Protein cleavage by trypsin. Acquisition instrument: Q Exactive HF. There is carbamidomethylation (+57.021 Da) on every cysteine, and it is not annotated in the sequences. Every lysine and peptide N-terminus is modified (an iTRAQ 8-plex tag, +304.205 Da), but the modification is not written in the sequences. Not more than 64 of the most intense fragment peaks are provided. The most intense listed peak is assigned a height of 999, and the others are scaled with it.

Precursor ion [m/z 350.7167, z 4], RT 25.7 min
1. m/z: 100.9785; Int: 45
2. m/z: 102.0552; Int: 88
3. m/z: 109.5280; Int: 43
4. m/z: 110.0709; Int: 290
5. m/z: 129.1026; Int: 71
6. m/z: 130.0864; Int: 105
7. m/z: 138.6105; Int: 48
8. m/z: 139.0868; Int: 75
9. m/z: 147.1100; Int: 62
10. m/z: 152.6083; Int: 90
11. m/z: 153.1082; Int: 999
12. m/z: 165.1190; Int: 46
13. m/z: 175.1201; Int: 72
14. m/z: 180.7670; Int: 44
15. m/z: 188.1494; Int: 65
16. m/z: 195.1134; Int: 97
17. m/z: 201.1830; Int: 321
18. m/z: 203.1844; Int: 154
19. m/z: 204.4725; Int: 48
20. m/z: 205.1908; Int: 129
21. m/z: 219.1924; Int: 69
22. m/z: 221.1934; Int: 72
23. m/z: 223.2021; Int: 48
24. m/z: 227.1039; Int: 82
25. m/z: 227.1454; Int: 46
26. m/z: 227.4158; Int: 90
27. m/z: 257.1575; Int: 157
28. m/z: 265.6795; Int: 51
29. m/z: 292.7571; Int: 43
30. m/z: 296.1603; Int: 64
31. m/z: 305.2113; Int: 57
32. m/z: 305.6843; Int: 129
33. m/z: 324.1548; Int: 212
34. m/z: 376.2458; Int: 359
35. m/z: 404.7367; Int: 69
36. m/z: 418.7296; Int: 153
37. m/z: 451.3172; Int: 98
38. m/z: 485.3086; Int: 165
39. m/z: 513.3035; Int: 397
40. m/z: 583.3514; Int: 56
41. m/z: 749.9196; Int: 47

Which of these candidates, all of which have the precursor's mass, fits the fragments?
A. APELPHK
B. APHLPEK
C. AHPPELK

Option C. How many b and y ions match? 2 for A, 3 for B and 6 for C.

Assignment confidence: very likely
Peak annotations:
102.0552	E immonium
110.0709	H immonium
257.1575	b(2)^2
305.2113	tag ion
305.6843	b(3)^2
324.1548	internal PPE
376.2458	b(1)
418.7296	b(5)^2
451.3172	y(1)
485.3086	a(2)
513.3035	b(2)